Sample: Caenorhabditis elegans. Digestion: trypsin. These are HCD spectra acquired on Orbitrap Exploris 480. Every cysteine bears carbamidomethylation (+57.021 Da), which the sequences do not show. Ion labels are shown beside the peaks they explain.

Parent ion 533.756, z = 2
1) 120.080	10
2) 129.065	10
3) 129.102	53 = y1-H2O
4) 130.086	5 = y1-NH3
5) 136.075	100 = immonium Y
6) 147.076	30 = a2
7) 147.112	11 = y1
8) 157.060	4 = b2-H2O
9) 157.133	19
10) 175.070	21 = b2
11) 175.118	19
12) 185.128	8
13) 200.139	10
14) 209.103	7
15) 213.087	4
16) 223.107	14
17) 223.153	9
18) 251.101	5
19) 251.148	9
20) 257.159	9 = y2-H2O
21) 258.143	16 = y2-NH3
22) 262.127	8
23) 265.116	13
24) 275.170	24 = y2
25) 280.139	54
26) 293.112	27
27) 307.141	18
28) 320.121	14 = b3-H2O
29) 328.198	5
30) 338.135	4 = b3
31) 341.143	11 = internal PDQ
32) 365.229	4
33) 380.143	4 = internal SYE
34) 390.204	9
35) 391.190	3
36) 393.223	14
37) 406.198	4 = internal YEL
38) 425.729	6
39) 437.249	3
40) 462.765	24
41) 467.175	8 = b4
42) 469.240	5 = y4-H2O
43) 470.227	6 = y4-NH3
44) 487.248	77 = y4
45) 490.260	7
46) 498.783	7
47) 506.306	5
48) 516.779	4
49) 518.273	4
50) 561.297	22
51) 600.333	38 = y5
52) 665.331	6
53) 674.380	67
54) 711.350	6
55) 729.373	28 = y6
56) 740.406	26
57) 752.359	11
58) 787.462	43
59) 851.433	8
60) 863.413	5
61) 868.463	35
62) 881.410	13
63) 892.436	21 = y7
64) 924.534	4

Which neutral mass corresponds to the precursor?
(m/z − 1.00728) × 2 = 1065.497 Da.

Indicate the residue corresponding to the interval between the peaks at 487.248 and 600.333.
The gap is 113.085, which matches leucine or isoleucine (L/I), residue mass 113.084.

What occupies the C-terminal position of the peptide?
Lysine (K)

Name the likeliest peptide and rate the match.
{"SSYELPDQK": 0.99}

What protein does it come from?
Protein edg-1 (edg-1, Q17436), residues 6 to 14.

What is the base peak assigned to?
The ion immonium Y accounts for m/z 136.075: the immonium ion of tyrosine.

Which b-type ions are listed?
b2, b3 and b4.

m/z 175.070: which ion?
m/z 175.070 = b2; the first 2 residues (SS), charge 1+.